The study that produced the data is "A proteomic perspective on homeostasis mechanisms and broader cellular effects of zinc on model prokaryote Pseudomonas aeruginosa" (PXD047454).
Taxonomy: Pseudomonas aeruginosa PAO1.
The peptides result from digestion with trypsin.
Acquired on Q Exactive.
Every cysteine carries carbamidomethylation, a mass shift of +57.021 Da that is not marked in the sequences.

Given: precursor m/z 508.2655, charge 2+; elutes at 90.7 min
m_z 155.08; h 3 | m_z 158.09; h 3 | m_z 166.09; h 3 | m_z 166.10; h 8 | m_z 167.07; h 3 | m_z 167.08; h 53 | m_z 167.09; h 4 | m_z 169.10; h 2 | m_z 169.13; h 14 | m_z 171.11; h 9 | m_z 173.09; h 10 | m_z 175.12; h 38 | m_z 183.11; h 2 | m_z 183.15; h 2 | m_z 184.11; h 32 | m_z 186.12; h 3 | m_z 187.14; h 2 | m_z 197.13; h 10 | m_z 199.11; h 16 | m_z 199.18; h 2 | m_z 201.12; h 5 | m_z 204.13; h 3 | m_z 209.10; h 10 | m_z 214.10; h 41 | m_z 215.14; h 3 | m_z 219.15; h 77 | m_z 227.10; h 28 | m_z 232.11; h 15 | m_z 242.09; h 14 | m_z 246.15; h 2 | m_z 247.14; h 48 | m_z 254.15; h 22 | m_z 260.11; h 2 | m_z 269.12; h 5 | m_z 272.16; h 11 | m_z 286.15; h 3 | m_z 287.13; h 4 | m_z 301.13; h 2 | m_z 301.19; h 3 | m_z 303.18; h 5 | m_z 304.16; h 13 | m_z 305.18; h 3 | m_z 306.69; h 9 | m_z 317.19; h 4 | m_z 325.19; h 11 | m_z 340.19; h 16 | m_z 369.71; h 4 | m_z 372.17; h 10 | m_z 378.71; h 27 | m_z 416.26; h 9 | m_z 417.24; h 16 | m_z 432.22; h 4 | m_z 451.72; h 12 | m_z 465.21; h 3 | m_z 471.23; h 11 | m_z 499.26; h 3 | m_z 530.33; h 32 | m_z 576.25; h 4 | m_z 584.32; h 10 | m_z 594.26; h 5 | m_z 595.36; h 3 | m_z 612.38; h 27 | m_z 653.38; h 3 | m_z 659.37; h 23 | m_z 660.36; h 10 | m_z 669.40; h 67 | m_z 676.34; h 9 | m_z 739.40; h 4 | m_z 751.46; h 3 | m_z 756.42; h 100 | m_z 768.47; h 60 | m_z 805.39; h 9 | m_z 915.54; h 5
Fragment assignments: 175.12: y1 | 246.15: y2 | 317.19: y3 | 432.22: y4 | 676.34: y6 | 805.39: y7 | 451.72: y8++ | 340.19: b3 | 471.23: b4 | 584.32: b5 | 158.09: y1-NH3 | 183.15: a2 | 499.26: prec-H2O++
Peptide: LPEMIDAAR (90%); else QMPELIER (5%)
More than one peptide fits the precursor and some of the fragments.
Modifications: none; Calculated monoisotopic mass: 1014.5168 Da; Backbone bonds with an ion: 8 of 8; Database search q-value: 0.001; Taxon: Pseudomonas aeruginosa; Observed mass: 1014.516 Da; Residues the ladder does not order: none
Likely co-fragmented peptide: VFVGPVIQR [z=2] - 247.14: b2 | 303.18: y2 | 416.26: y3 | 612.38: y5 | 669.40: y6 | 768.47: y7 | 915.54: y8